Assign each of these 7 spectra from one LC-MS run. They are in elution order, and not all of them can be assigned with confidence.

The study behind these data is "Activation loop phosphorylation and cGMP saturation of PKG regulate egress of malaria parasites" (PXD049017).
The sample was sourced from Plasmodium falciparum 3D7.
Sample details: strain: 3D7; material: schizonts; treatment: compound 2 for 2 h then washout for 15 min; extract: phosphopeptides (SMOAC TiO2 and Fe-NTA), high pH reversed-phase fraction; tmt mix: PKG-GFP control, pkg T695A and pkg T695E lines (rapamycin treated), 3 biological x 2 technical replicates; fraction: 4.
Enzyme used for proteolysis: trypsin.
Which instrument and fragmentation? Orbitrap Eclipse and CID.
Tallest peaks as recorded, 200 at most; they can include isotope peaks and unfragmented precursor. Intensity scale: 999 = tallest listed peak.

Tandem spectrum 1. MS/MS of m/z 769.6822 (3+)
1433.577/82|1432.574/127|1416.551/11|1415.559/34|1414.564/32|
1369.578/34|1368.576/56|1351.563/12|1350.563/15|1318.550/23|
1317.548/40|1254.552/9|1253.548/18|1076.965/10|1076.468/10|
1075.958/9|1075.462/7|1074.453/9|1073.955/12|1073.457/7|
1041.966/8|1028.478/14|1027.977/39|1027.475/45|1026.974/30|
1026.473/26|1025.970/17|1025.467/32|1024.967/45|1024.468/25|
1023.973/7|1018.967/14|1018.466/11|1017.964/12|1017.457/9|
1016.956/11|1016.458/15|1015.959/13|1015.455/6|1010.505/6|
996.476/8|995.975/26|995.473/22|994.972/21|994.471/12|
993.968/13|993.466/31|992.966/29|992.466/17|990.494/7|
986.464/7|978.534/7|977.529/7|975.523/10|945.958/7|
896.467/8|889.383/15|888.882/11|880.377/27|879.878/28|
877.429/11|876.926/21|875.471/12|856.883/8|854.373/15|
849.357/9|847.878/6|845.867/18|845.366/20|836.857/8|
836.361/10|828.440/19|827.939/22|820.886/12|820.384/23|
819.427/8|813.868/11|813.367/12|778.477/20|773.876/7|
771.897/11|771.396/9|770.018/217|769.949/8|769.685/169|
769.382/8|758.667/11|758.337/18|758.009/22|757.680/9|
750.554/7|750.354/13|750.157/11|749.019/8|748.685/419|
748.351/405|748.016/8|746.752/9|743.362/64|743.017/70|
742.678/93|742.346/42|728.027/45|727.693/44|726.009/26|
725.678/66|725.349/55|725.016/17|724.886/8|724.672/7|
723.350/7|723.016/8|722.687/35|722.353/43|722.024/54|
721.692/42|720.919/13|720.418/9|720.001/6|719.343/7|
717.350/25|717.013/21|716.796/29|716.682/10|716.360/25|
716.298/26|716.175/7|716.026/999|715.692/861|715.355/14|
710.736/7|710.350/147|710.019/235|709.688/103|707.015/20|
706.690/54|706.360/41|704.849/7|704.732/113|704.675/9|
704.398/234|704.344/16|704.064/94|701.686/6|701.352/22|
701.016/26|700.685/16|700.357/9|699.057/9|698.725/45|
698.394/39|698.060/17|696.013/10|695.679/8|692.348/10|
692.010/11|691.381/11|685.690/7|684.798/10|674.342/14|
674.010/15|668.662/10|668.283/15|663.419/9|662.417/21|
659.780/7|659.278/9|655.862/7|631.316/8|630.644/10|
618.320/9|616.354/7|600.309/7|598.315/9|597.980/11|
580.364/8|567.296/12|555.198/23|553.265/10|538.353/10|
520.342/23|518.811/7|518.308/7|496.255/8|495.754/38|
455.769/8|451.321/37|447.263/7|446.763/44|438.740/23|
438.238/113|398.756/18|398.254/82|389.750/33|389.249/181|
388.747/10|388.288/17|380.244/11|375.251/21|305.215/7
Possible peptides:
1. [Acetyl]-M[Oxidation]NNHIC[Carbamidomethyl]AFRDDTRS[Phospho]K[TMTpro]: 0.85
2. [Acetyl]-M[Oxidation]NNHIC[Carbamidomethyl]AFRDDT[Phospho]RSK[TMTpro]: 0.15
The peaks do not settle the modification site.
Ions assigned for the leading candidate: cleaved tag 305.215; y4-H3PO4++ 389.249; y4-H3PO4++ 13C 389.750; y4++ 438.238; y4++ 13C 438.740; y5-H3PO4++ 446.763; y5-H3PO4++ 13C 447.263; y1 451.321; y5++ 495.754; y5++ 13C 496.255; y2-H3PO4 520.342; y6++ 553.265; b4 555.198; y2-H2O 600.309; y2 618.320; y12+++ 630.644; y7++ 631.316; y8-H3PO4++ 655.862; b10++ 659.278; b10++ 13C 659.780; b5 668.283; y9-H3PO4++ 691.381; b11++ 716.796; precursor-CH4SO+++ 748.351; precursor-CH4SO+++ 13C 748.685; precursor-CH4SO+++ 13C2 749.019; precursor+++ 769.685; precursor+++ 13C 770.018; y10-H3PO4++ 771.396; y10-H3PO4++ 13C 771.897; y10++ 820.384; y10++ 13C 820.886; y11-H3PO4++ 827.939; y11-H3PO4++ 13C 828.440; b13-H2O++ 836.361; b13-H2O++ 13C 836.857; b13++ 845.366; b13++ 13C 845.867; y4 875.471; y11++ 876.926; y11++ 13C 877.429; b14-H3PO4++ 879.878; b14-H3PO4++ 13C 880.377; y12-H3PO4++ 896.467; y5 990.494; y14-H3PO4++ 1010.505; b10-CH4SO 1253.548; b10-CH4SO 13C 1254.552; b10 1317.548; b10 13C 1318.550; b11-CH4SO 1368.576; b11-CH4SO 13C 1369.578; b11-H2O 1414.564; b11-NH3 1415.559; b11-NH3 13C 1416.551; b11 1432.574; b11 13C 1433.577

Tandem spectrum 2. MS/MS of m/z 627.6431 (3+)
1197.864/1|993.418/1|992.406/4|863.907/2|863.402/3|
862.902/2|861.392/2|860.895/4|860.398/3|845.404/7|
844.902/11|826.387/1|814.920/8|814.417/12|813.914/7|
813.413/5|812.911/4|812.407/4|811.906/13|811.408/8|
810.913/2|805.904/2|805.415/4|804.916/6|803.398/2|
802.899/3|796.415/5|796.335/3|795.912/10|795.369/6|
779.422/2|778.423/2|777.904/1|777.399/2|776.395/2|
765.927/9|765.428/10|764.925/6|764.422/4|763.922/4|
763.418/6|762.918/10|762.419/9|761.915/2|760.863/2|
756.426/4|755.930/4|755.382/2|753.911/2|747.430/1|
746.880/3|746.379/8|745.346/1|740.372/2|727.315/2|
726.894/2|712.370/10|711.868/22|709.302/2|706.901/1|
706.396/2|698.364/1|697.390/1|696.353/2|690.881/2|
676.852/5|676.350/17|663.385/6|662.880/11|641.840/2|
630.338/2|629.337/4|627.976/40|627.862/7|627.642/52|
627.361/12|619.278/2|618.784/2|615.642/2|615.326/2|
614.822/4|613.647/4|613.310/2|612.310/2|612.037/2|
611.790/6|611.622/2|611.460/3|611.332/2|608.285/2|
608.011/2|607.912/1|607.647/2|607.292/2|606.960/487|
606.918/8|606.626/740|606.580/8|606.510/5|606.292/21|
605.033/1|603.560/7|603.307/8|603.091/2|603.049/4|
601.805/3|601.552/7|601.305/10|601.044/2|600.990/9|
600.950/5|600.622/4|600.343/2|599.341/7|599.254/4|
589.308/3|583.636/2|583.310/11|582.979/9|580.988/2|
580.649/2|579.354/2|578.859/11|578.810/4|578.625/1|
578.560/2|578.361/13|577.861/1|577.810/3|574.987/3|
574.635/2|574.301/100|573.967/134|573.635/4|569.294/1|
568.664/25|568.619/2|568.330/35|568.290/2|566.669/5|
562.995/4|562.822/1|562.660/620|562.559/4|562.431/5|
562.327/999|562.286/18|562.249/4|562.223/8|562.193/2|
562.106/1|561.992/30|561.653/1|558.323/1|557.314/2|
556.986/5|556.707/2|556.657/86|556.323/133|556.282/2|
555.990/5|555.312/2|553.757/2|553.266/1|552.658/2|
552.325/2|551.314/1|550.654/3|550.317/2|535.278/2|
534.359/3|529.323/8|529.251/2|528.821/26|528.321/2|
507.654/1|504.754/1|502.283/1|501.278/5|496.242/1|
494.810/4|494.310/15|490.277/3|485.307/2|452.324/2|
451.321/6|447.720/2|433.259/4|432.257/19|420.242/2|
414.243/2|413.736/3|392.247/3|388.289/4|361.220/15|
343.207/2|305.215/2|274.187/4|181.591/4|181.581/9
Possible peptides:
1. [TMTpro]-SYK[TMTpro]S[Phospho]QS[Phospho]ASVR: 0.75
2. [TMTpro]-S[Phospho]YK[TMTpro]SQS[Phospho]ASVR: 0.10
The peaks do not settle the modification site.
Ions assigned for the leading candidate: y2 274.187; cleaved tag 305.215; y3-H2O 343.207; y3 361.220; b1 392.247; y4-H2O 414.243; y4 432.257; y4 13C 433.259; b3-H2O++ 485.307; b3++ 494.310; b3++ 13C 494.810; y5-H3PO4 501.278; y5-H3PO4 13C 502.283; b4-H3PO4++ 528.821; b4-H3PO4++ 13C 529.323; b2 555.312; b4++ 577.810; y5 599.254; y8-H3PO4++ 614.822; y8-H3PO4++ 13C 615.326; precursor+++ 627.642; precursor+++ 13C 627.976; y6-H3PO4 629.337; y6-H3PO4 13C 630.338; b5++ 641.840; b6-H3PO4++ 676.350; b6-H3PO4++ 13C 676.852; y9-H3PO4++ 696.353; y6-H2O 709.302; b7-H3PO4++ 711.868; b7-H3PO4++ 13C 712.370; y6 727.315; y9++ 745.346; b8-H3PO4++ 755.382; b7++ 760.863; b8-H2O++ 795.369; y7-H3PO4 796.335; b9-H3PO4++ 804.916; b9-H3PO4++ 13C 805.415; b9-H2O++ 844.902; b9-H2O++ 13C 845.404

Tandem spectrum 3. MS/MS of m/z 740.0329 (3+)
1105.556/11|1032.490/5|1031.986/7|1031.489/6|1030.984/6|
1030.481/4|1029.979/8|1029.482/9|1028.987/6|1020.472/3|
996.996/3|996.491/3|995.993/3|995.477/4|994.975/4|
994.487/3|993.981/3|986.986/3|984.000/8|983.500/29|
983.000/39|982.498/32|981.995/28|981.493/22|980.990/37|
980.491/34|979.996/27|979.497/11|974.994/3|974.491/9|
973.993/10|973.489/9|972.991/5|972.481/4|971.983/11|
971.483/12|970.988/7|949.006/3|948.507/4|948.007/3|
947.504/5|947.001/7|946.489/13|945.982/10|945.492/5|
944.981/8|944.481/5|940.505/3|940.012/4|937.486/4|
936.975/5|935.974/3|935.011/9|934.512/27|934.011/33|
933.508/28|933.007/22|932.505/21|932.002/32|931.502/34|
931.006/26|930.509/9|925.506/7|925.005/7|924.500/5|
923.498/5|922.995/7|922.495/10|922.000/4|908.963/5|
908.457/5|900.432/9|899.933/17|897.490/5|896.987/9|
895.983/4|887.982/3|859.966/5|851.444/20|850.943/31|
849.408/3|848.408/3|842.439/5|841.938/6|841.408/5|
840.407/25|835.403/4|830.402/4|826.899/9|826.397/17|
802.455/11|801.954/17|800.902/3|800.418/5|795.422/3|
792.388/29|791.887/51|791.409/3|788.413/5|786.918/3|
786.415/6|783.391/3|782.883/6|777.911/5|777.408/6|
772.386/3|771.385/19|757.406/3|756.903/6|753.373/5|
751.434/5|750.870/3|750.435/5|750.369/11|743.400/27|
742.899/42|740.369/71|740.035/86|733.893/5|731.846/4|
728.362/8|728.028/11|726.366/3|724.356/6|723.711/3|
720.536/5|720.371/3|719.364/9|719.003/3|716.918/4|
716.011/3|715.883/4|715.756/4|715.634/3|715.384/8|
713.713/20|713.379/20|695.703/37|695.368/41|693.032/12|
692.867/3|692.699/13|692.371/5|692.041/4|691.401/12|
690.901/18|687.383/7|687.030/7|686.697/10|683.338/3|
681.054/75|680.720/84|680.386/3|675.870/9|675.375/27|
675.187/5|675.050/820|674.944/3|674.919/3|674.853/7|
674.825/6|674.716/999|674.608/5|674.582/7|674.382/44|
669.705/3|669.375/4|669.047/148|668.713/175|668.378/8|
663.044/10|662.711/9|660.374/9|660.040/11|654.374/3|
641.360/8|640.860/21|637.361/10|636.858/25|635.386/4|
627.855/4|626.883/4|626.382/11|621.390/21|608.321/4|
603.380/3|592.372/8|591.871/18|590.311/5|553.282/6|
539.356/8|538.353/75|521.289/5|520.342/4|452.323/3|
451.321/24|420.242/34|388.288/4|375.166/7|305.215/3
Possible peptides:
1. [TMTpro]-DTSYS[Phospho]K[TMTpro]ET[Phospho]SK[TMTpro]: 0.95
Ions assigned: cleaved tag 305.215; b1 420.242; y1 451.321; y1 13C 452.323; y2-H2O 520.342; b2 521.289; y2 538.353; y2 13C 539.356; b3-H2O 590.311; y5-H3PO4++ 591.871; y5-H3PO4++ 13C 592.372; b3 608.321; y3-H3PO4 621.390; b6-H3PO4++ 636.858; b6-H3PO4++ 13C 637.361; y5++ 640.860; y5++ 13C 641.360; y6-H3PO4++ 675.375; y6-H3PO4++ 13C 675.870; y3 719.364; y3 13C 720.371; y6++ 724.356; precursor+++ 740.035; precursor+++ 13C 740.369; b7++ 750.369; y4-H3PO4 750.435; b7++ 13C 750.870; b4-H2O 753.373; y7-H3PO4++ 756.903; y7-H3PO4++ 13C 757.406; b4 771.385; b4 13C 772.386; b8-H3PO4++ 791.887; b8-H3PO4++ 13C 792.388; y8-H3PO4++ 800.418; y4-H2O 830.402; b9-H3PO4++ 835.403; b5-H3PO4 840.407; b5-H3PO4 13C 841.408; y4 848.408; y4 13C 849.408; y9-H3PO4++ 850.943; y9-H3PO4++ 13C 851.444; y9++ 899.933; y9++ 13C 900.432

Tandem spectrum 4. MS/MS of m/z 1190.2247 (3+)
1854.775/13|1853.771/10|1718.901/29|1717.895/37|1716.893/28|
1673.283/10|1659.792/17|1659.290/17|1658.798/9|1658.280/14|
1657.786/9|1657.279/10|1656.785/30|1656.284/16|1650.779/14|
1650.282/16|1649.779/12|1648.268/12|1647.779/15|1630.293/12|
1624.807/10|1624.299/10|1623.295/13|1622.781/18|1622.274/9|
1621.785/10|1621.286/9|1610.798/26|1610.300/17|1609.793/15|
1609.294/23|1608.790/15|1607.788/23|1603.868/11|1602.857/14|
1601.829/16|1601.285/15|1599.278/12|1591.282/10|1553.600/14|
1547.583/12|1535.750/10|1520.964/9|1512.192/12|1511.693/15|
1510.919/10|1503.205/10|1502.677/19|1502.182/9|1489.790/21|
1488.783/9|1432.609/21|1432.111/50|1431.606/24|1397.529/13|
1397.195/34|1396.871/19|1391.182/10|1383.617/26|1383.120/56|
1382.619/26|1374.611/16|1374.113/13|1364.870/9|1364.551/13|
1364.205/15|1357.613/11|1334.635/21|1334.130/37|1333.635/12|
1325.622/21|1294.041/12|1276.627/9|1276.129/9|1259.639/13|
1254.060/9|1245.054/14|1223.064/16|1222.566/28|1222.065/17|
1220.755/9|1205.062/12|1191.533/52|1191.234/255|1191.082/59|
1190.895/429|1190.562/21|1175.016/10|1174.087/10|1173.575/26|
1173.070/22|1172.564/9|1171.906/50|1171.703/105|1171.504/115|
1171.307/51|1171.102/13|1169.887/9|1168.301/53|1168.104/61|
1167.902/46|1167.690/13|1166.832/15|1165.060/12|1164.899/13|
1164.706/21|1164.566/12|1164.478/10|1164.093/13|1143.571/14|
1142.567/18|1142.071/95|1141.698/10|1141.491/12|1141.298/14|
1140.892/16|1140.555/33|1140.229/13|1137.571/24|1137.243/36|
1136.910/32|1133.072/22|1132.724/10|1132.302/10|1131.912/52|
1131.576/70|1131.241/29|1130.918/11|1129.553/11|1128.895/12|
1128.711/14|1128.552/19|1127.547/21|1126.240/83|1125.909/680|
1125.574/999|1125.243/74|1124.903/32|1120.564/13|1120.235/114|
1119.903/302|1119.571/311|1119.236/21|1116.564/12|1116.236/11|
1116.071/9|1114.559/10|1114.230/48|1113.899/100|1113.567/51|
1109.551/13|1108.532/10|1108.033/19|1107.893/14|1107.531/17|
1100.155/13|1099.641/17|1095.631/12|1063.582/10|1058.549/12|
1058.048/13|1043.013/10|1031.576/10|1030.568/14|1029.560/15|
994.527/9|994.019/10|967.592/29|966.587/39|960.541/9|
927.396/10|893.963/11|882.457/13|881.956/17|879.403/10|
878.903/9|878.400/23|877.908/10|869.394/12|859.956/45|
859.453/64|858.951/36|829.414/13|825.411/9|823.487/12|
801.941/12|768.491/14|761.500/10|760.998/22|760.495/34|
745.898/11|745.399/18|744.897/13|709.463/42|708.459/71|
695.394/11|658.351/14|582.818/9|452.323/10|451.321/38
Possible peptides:
1. [TMTpro]-NK[TMTpro]DETYEIDS[Phospho]TVENDS[Phospho]HDGSLK[TMTpro]: 0.55
2. [TMTpro]-NK[TMTpro]DETYEIDST[Phospho]VENDS[Phospho]HDGSLK[TMTpro]: 0.30
The peaks do not settle the modification site.
Ions assigned for the leading candidate: y1 451.321; y1 13C 452.323; y4 708.459; y4 13C 709.463; b7++ 744.897; b7++ 13C 745.399; b7++ 13C2 745.898; y5 823.487; b9++ 858.951; b9++ 13C 859.453; b9++ 13C2 859.956; y13-H3PO4++ 877.908; y6 960.541; b3 966.587; b3 13C 967.592; y7-H3PO4 1029.560; y7-H3PO4 13C 1030.568; y7-H3PO4 13C2 1031.576; b13-H3PO4++ 1058.048; b13-H3PO4++ 13C 1058.549; b4 1095.631; y7 1127.547; y7 13C 1128.552; y7 13C2 1129.553; b7 1488.783; b9 1716.893; b9 13C 1717.895; b9 13C2 1718.901

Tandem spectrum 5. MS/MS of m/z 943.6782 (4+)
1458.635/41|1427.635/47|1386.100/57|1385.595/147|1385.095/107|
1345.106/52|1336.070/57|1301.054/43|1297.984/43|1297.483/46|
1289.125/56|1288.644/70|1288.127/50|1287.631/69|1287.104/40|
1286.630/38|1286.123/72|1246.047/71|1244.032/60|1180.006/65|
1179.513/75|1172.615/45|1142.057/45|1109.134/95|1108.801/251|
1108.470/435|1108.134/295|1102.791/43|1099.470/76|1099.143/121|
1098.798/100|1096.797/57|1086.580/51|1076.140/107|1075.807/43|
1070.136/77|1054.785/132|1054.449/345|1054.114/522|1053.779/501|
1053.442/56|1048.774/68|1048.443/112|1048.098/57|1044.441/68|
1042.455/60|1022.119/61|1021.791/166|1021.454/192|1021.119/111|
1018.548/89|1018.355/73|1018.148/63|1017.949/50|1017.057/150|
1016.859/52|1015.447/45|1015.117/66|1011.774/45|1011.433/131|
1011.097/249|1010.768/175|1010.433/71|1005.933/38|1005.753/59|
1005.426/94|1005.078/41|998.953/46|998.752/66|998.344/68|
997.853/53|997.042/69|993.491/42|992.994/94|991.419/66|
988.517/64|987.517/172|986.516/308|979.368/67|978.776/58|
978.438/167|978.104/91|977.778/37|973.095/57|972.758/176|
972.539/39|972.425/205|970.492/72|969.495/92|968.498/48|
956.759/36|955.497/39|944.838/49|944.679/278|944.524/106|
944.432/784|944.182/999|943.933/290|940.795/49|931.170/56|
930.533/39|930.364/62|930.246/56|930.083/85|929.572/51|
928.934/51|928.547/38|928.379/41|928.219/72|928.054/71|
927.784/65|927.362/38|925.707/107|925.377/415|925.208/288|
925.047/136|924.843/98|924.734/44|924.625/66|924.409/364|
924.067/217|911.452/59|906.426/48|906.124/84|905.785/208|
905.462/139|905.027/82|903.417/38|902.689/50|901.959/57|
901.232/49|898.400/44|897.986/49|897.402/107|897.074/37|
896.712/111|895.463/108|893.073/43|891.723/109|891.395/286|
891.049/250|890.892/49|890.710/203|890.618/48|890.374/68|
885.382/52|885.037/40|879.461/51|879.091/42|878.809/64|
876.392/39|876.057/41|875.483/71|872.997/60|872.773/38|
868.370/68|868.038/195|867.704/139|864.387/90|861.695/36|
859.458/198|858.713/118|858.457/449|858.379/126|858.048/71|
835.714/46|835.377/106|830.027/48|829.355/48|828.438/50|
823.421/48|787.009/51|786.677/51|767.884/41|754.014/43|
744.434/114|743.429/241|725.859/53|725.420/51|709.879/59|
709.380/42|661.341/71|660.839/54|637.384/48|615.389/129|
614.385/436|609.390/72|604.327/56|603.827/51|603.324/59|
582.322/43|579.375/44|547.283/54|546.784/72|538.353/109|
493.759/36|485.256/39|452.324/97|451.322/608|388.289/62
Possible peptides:
1. [TMTpro]-FNFNQHIDETIHNSC[Carbamidomethyl]DENS[Phospho]VQDEYK[TMTpro]: 0.30
2. [TMTpro]-FNFNQHIDETIHNS[Phospho]C[Carbamidomethyl]DENSVQDEYK[TMTpro]: 0.30
3. [TMTpro]-FNFNQHIDET[Phospho]IHNSC[Carbamidomethyl]DENSVQDEYK[TMTpro]: 0.25
The peaks do not settle the modification site.
Ions assigned for the leading candidate: y1 451.322; y1 13C 452.324; y5++ 493.759; b6++ 546.784; b6++ 13C 547.283; b7++ 603.324; b7++ 13C 603.827; b7++ 13C2 604.327; y2 614.385; y2 13C 615.389; b8++ 660.839; b8++ 13C 661.341; y3-H2O 725.420; y3 743.429; y3 13C 744.434; b11-H2O++ 823.421; y4 858.457; y4 13C 859.458; b5 955.497; y5-H2O 968.498; y5-NH3 969.495; y5-NH3 13C 970.492; y5 986.516; y5 13C 987.517; y5 13C2 988.517; b22+++ 1010.433; b22+++ 13C 1010.768; b22+++ 13C2 1011.097; b22+++ 13C3 1011.433; b23+++ 1053.442; b20-NH3++ 1385.095; b20-NH3++ 13C 1385.595; b20-NH3++ 13C2 1386.100

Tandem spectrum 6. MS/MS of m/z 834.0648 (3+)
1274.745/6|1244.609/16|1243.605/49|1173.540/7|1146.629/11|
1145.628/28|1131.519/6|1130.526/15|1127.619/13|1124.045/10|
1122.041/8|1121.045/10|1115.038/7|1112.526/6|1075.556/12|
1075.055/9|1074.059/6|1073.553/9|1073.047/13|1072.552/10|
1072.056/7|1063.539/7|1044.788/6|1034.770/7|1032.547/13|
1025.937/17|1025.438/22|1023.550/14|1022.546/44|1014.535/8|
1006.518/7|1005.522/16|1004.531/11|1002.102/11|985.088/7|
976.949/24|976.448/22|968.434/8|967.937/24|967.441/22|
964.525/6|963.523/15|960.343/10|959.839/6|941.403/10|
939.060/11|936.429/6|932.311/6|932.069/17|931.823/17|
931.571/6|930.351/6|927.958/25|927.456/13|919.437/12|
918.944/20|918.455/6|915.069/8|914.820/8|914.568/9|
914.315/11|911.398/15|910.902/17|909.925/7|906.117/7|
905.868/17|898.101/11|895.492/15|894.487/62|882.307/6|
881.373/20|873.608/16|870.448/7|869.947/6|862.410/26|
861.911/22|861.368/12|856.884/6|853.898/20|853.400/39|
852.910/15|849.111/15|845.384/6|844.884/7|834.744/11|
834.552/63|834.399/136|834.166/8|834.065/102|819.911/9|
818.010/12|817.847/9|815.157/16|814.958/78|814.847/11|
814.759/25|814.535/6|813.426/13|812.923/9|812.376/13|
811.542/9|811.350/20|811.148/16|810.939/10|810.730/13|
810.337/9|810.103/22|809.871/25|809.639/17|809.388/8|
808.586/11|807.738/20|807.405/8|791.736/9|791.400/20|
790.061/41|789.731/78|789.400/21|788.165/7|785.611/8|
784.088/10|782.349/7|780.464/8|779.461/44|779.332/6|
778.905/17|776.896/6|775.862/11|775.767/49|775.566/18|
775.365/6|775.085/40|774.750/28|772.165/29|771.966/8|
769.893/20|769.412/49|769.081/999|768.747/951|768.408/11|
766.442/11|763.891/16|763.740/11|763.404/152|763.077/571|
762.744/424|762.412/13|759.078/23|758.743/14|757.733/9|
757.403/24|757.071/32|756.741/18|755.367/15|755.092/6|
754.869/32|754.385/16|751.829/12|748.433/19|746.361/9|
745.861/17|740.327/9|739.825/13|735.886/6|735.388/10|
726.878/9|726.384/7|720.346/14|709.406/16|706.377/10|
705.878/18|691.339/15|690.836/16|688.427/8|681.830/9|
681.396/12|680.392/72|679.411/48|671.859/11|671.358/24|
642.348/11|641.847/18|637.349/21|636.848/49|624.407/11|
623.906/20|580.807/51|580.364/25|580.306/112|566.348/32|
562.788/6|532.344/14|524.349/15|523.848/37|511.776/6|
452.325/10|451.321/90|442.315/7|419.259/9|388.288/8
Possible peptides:
1. [TMTpro]-NLFSS[Phospho]QS[Phospho]IHQDVNDK[TMTpro]: 0.60
2. [TMTpro]-NLFS[Phospho]SQS[Phospho]IHQDVNDK[TMTpro]: 0.40
The peaks do not settle the modification site.
Ions assigned for the leading candidate: b1 419.259; y1 451.321; y1 13C 452.325; y6++ 511.776; b2 532.344; y2 566.348; y7++ 580.306; y7++ 13C 580.807; y8++ 636.848; y8++ 13C 637.349; y9-H3PO4++ 671.358; y9-H3PO4++ 13C 671.859; b3 679.411; y3 680.392; y3 13C 681.396; b9-H3PO4++ 690.836; b9-H3PO4++ 13C 691.339; y9++ 720.346; y10-H3PO4++ 735.388; y10-H3PO4++ 13C 735.886; b9++ 739.825; b9++ 13C 740.327; b4-H2O 748.433; b10-H3PO4++ 754.869; b10-H3PO4++ 13C 755.367; b4 766.442; y10-H2O++ 775.365; y10-NH3++ 775.862; y4 779.461; y4 13C 780.464; b11-H3PO4++ 812.376; precursor+++ 834.065; precursor+++ 13C 834.399; b11++ 861.368; b12-H3PO4++ 861.911; y12-H3PO4++ 862.410; y5 894.487; y5 13C 895.492; b12++ 910.902; b12++ 13C 911.398; b13-H3PO4++ 918.944; b6-H3PO4 963.523; b6-H3PO4 13C 964.525; b14-H3PO4++ 976.448; b14-H3PO4++ 13C 976.949; y6-H2O 1004.531; y6-NH3 1005.522; y6-NH3 13C 1006.518; y6 1022.546; y6 13C 1023.550; b14++ 1025.438; b14++ 13C 1025.937; b7-H3PO4 1130.526; b8-H3PO4 1243.605; b8-H3PO4 13C 1244.609

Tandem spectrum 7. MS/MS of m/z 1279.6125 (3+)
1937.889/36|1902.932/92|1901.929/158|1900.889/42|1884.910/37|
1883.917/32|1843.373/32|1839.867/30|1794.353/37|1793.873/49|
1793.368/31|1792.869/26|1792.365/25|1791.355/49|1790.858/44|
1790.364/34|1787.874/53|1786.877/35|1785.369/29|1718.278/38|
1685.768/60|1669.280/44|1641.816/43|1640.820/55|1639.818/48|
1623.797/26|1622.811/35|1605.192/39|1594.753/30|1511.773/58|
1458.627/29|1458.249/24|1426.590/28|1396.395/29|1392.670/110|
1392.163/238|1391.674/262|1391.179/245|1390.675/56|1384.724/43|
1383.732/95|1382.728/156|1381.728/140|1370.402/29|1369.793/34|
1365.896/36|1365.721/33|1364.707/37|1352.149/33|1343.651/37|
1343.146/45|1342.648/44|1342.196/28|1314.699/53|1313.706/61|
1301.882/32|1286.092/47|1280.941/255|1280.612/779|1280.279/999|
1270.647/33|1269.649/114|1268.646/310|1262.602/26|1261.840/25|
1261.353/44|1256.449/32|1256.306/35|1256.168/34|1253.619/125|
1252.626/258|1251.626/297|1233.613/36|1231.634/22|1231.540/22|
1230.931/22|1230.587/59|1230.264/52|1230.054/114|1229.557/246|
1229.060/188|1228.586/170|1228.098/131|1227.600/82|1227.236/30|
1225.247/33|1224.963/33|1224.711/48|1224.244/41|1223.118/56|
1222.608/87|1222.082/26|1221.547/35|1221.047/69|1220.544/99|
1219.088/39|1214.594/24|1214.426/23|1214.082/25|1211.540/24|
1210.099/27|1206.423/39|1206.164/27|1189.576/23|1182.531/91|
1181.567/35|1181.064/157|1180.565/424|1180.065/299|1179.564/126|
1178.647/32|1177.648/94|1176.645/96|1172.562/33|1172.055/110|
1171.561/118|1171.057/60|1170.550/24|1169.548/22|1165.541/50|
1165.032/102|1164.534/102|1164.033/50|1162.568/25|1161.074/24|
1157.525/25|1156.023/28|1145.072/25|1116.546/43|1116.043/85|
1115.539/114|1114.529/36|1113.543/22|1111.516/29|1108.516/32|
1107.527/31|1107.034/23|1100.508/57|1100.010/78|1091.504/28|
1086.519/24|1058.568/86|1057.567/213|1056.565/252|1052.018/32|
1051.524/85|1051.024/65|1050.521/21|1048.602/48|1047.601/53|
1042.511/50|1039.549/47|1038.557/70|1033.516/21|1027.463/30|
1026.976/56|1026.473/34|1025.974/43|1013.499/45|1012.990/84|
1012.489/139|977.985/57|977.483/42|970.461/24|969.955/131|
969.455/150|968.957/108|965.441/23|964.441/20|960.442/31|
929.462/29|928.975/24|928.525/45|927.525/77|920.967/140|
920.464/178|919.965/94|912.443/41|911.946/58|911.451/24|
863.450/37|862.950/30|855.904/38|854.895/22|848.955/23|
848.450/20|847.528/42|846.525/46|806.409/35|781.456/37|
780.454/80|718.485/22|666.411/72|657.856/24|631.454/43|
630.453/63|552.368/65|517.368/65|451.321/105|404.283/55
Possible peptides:
1. [TMTpro]-VILSESNEHS[Phospho]NNLDNFEEIPDEFNNTK[TMTpro]: 0.99
Ions assigned: b1 404.283; y1 451.321; b2 517.368; y2 552.368; b3 630.453; b3 13C 631.454; y3 666.411; y4 780.454; y4 13C 781.456; b5 846.525; b5 13C 847.528; b12++ 854.895; b14-H3PO4++ 919.965; b14-H3PO4++ 13C 920.464; b14-H3PO4++ 13C2 920.967; y5 927.525; y5 13C 928.525; b14-NH3++ 960.442; b14++ 968.957; b14++ 13C 969.455; b14++ 13C2 969.955; b14++ 13C3 970.461; b15++ 1025.974; b15++ 13C 1026.473; b15++ 13C2 1026.976; y6-H2O 1038.557; b7 1047.601; b7 13C 1048.602; b16-H3PO4++ 1050.521; y6 1056.565; y6 13C 1057.567; y6 13C2 1058.568; b17++ 1164.033; b17++ 13C 1164.534; b17++ 13C2 1165.032; b17++ 13C3 1165.541; y17-NH3++ 1170.550; y17-NH3++ 13C 1171.057; y17-NH3++ 13C2 1171.561; y17-NH3++ 13C3 1172.055; b8 1176.645; b8 13C 1177.648; b8 13C2 1178.647; b18-H3PO4++ 1179.564; b18-H3PO4++ 13C 1180.065; b18-H3PO4++ 13C2 1180.565; b18-H3PO4++ 13C3 1181.064; y8-NH3 1251.626; y8-NH3 13C 1252.626; y8-NH3 13C2 1253.619; y8 1268.646; y8 13C 1269.649; y8 13C2 1270.647; b9 1313.706; b9 13C 1314.699; y9-NH3 1364.707; y9-NH3 13C 1365.721; y9 1381.728; b10-H3PO4 1382.728; b10-H3PO4 13C 1383.732; b10-H3PO4 13C2 1384.724; b11 1594.753; y11 1639.818; y11 13C 1640.820; y11 13C2 1641.816; y12 1786.877; y12 13C 1787.874; y13-NH3 1883.917; y13-NH3 13C 1884.910